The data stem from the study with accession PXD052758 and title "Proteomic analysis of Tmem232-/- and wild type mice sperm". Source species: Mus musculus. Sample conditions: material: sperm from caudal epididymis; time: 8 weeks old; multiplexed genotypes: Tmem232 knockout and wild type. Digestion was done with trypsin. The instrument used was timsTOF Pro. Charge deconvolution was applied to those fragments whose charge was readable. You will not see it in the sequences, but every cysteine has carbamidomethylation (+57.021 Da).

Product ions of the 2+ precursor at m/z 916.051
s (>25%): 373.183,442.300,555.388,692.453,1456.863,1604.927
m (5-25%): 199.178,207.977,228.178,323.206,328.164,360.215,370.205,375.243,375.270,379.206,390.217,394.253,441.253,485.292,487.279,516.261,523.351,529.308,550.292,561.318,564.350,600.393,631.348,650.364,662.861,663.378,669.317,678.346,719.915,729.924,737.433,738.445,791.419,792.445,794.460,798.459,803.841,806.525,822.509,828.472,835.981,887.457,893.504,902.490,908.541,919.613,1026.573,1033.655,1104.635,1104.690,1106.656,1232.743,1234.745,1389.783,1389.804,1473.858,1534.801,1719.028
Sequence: ILMQLQADILHIPVVK
Chance of being right: 99%
Alternative assignments: nothing close
Calculated monoisotopic mass: 1830.0801 Da | Matched intensity: 43% | Bonds covered: 9 of 15 | Protein's organism: Mus musculus | Stretches of unproven order: Q4-L5, D8-I9, P13-K16
Fragment assignments: 199.178 -> a2 | 442.300 -> y4 | 555.388 -> y5 | 692.453 -> y6 | 737.433 -> y13^2+ | 794.460 -> y14-NH3^2+ | 798.459 -> b7 | 1026.573 -> b9 | 1033.655 -> y9 | 1104.690 -> y10 | 1232.743 -> y11 | 1389.783 -> b12 | 1456.863 -> y13-NH3 | 1473.858 -> y13 | 1604.927 -> y14